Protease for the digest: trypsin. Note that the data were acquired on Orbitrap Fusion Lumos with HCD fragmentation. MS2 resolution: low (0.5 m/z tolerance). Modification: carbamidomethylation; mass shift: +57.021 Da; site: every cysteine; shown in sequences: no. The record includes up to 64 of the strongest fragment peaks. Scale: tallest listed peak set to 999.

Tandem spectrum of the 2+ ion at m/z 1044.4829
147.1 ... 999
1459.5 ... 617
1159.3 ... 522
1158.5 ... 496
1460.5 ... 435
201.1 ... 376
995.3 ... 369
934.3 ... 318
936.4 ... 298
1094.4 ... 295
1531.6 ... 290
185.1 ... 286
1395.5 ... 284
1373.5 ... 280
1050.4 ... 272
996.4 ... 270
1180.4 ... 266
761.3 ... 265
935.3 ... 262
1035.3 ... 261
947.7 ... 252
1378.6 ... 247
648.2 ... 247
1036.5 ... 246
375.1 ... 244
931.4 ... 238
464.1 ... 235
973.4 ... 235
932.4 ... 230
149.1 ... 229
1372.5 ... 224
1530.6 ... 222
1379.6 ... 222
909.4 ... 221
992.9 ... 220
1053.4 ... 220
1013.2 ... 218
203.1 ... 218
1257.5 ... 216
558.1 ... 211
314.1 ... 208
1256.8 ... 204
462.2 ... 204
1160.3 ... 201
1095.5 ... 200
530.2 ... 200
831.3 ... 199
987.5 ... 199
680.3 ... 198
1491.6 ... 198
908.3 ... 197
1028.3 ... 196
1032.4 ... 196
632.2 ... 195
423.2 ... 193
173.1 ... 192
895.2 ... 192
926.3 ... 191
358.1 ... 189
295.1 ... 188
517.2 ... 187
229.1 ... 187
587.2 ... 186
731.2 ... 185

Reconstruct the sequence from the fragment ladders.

In neutral form, the 2+ precursor at m/z 1044.4829 has a mass of 2086.951 Da.

Stepping through the y ions from the C-terminus, beginning from water plus a proton (19.018):
y1 147.1: +128.1 = K/Q
y? 462.2: +315.1 = a gap, perhaps E + W
y? 648.2: +186.0 = W
y? 761.3: +113.1 = L/I
y? 908.3: +147.0 = perhaps F, or M(+15.99)
y? 995.3: +87.0 = S
y? 1158.5: +163.2 = Y
y? 1257.5: +99.0 = V
y? 1372.5: +115.0 = D
y? 1459.5: +87.0 = S
y? 1530.6: +71.1 = A
Mass difference, last y ion to MH+: 557.4 = an unassigned stretch

b-ion series, N-terminus onward, starting at 1.007 (a proton):
b2 201.1: +200.1 = a gap, perhaps A + E, or L/I + S, or T + V
b3 314.1: +113.0 = L/I
b5 558.1: +244.0 = a gap, perhaps D + E, or F + P, or L/I + M, or M(+15.99) + P
b? 831.3: +273.2 = a gap, perhaps C(+57.02) + L/I, or S + W
b? 1180.4: +349.1 = a gap, perhaps W + Y

These steps get as far as [200.1 Da]L[244.0 Da]ASDVYS[147.0 Da]LW[315.1 Da](K/Q), leaving the gaps open. Mass does not tell L from I, so L stands for either.

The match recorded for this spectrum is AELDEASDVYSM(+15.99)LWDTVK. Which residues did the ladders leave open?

200.1 = AE (calculated 200.080)
244.0 = DE (calculated 244.070)
147.0 = M(+15.99) (calculated 147.035)
315.1 = DTV (calculated 315.143)
Whole peptide: calculated 2086.941 Da, measured 2086.951.

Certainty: near certain
Peak identities: 147.1 y1; 1459.5 y12; 1158.5 y9; 1460.5 y12 13C; 201.1 b2; 995.3 y8; 996.4 y8 13C; 1180.4 b11; 761.3 y6; 1035.3 precursor-H2O++; 648.2 y5; 1372.5 y11; 1530.6 y13; 1257.5 y10; 558.1 b5; 314.1 b3; 462.2 y4; 530.2 a5; 831.3 b8; 908.3 y7; 173.1 a2; 229.1 y2-NH3